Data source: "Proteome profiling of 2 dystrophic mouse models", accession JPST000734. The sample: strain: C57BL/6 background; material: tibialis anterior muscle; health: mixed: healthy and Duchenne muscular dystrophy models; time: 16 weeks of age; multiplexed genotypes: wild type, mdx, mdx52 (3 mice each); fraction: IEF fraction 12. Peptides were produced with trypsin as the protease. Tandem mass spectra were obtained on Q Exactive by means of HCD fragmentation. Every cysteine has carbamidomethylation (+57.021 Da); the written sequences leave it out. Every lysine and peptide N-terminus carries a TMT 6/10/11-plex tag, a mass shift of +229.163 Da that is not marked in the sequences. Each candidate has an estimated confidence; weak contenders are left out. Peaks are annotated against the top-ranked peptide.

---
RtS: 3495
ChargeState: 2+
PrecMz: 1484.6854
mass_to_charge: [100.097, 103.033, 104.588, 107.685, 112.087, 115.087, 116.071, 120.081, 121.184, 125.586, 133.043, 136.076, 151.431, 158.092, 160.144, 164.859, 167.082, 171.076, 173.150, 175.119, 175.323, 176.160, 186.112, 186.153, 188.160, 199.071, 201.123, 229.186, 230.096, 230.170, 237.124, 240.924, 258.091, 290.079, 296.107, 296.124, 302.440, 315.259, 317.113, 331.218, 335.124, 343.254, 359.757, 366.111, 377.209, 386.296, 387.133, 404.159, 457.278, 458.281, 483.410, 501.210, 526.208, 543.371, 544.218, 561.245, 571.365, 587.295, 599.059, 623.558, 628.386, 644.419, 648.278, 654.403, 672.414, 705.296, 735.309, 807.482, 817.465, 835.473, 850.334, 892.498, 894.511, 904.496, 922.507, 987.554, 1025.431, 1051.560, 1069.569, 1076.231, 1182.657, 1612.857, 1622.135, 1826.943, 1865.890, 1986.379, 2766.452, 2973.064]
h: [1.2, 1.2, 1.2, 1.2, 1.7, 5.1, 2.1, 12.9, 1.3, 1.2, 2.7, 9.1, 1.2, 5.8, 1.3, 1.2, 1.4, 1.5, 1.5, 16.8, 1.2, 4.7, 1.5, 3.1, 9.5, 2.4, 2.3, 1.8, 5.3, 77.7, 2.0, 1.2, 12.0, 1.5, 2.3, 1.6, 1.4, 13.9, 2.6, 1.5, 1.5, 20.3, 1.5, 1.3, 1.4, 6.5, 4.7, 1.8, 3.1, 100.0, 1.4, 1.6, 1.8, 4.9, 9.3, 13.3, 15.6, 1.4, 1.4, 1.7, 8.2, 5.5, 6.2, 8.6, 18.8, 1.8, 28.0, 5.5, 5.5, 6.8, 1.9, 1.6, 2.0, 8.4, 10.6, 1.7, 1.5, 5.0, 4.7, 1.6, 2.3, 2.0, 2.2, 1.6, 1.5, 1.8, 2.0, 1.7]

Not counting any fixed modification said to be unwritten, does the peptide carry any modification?
No.

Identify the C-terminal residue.
Arginine, written R.

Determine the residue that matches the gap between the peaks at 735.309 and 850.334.
Measured gap 115.025 versus residue mass 115.027: a match to aspartate (D).

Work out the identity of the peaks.
| m/z | ion |
|---|---|
| 175.119 | y1 +R |
| 561.245 | y4 +PCE |
| 648.278 | y5 +S |
| 735.309 | y6 +S |
| 850.334 | y7 +D |
| 343.254 | b1 +L |
| 458.281 | b2 +D |
| 571.365 | b3 +L |
| 672.414 | b4 +T |
| 835.473 | b5 +Y |
| 922.507 | b6 +S |
| 1069.569 | b7 +F |
| 1182.657 | b8 +L |
| 158.092 | y1-NH3 |
| 544.218 | y4-NH3 |
| 654.403 | b4-H2O |
| 817.465 | b5-H2O |
| 904.496 | b6-H2O |
| 1051.560 | b7-H2O |
| 315.259 | a1 |
| 543.371 | a3 |
| 644.419 | a4 |
| 807.482 | a5 |
| 894.511 | a6 |
| 230.096 | internal-PC-CO |
| 258.091 | internal-PC |
| 290.079 | internal-CE |
| 387.133 | internal-PCE |
| 112.087 | immonium R-NH3 |
| 120.081 | immonium F |
| 133.043 | immonium C(cam) |
| 136.076 | immonium Y |
| 230.170 | whole tag |

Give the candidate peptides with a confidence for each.
LDLTYSFLGSQGVGQCYDSSPCER
Posterior probability: 0.99

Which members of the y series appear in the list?
y1, y4, y5, y6 and y7.

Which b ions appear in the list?
b1, b2, b3, b4, b5, b6, b7 and b8.

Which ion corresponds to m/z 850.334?
The peak at m/z 850.334 is assigned to y7, which represents the last 7 residues (DSSPCER), charge 1+.